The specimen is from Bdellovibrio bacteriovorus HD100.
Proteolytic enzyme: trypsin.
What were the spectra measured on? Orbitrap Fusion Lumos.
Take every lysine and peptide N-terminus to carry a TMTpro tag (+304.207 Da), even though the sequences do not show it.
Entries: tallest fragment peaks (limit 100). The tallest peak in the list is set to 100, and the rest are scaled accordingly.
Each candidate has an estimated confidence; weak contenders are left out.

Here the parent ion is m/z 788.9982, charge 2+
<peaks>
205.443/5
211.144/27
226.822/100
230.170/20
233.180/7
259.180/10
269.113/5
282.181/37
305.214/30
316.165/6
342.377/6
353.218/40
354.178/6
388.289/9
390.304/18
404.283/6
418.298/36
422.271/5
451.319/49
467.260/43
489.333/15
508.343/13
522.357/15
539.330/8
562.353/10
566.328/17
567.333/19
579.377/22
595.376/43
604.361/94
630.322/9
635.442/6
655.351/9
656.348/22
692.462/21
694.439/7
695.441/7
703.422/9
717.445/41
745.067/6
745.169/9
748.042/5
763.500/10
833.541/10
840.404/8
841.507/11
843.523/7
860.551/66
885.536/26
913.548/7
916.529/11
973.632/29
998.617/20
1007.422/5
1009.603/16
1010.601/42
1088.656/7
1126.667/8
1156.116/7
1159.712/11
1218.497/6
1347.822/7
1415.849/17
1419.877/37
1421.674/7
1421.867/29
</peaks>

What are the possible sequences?
LADLPAIQK - near certain, 99%

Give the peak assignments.
282.181 [LPA internal], 305.214 [tag ion], 390.304 [a1], 418.298 [b1], 422.271 [y5-17(2+)], 451.319 [y1], 489.333 [b2], 562.353 [y2-17], 579.377 [y2], 604.361 [b3], 692.462 [y3], 717.445 [b4], 763.500 [y4], 843.523 [y5-17], 860.551 [y5], 885.536 [b6], 973.632 [y6], 998.617 [b7], 1088.656 [y7], 1126.667 [b8]

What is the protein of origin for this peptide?
tRNA uridine(34) hydroxylase (trhO, Q6ML86), residues 18 to 26.

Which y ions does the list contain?
y1, y2, y3, y4, y5, y6 and y7.